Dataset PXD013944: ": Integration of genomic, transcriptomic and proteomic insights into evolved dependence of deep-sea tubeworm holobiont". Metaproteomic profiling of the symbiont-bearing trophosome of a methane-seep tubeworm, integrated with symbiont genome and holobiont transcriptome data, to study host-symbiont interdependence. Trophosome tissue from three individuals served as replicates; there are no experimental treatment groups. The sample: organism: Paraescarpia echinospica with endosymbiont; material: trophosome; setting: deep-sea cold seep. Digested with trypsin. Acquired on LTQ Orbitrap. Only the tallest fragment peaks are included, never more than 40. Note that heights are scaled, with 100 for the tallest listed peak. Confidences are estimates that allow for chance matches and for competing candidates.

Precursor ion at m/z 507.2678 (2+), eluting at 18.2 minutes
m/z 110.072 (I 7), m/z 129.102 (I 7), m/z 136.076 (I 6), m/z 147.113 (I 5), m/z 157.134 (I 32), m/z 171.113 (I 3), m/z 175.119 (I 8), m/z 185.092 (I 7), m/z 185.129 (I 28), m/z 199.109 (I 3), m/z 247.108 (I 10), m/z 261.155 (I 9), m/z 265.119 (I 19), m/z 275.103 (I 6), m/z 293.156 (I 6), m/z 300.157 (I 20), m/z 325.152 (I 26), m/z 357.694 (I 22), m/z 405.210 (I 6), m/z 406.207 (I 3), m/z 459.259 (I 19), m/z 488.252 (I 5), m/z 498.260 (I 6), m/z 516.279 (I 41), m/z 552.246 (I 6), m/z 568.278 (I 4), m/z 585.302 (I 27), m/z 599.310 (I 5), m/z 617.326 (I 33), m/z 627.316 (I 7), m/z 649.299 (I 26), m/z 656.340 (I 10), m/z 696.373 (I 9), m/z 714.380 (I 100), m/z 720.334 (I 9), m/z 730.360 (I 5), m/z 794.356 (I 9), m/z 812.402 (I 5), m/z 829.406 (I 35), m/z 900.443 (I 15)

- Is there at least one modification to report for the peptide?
  No, there is none to report.

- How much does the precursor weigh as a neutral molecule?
  First m/z − 1.00728, then × 2: 1012.521 Da.

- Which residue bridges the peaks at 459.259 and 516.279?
  Observed 57.020, residue mass 57.021, matched to glycine (G).

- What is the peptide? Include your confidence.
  {"LADPTGPTGGK": "almost certain"}

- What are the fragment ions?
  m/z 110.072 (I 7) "unknown", m/z 129.102 (I 7) "y1-H2O", m/z 136.076 (I 6) "unknown", m/z 147.113 (I 5) "y1", m/z 157.134 (I 32) "a2", m/z 171.113 (I 3) "int(PT-CO)", m/z 175.119 (I 8) "unknown", m/z 185.092 (I 7) "unknown", m/z 185.129 (I 28) "b2", m/z 199.109 (I 3) "int(PT)", m/z 247.108 (I 10) "unknown", m/z 261.155 (I 9) "y3", m/z 265.119 (I 19) "unknown", m/z 275.103 (I 6) "unknown", m/z 293.156 (I 6) "unknown", m/z 300.157 (I 20) "b3", m/z 325.152 (I 26) "unknown", m/z 357.694 (I 22) "y8^2", m/z 405.210 (I 6) "unknown", m/z 406.207 (I 3) "y9-H2O^2", m/z 459.259 (I 19) "y5", m/z 488.252 (I 5) "unknown", m/z 498.260 (I 6) "b5", m/z 516.279 (I 41) "y6", m/z 552.246 (I 6) "unknown", m/z 568.278 (I 4) "unknown", m/z 585.302 (I 27) "unknown", m/z 599.310 (I 5) "y7-H2O", m/z 617.326 (I 33) "y7", m/z 627.316 (I 7) "unknown", m/z 649.299 (I 26) "unknown", m/z 656.340 (I 10) "unknown", m/z 696.373 (I 9) "y8-H2O", m/z 714.380 (I 100) "y8", m/z 720.334 (I 9) "unknown", m/z 730.360 (I 5) "unknown", m/z 794.356 (I 9) "unknown", m/z 812.402 (I 5) "unknown", m/z 829.406 (I 35) "y9", m/z 900.443 (I 15) "y10"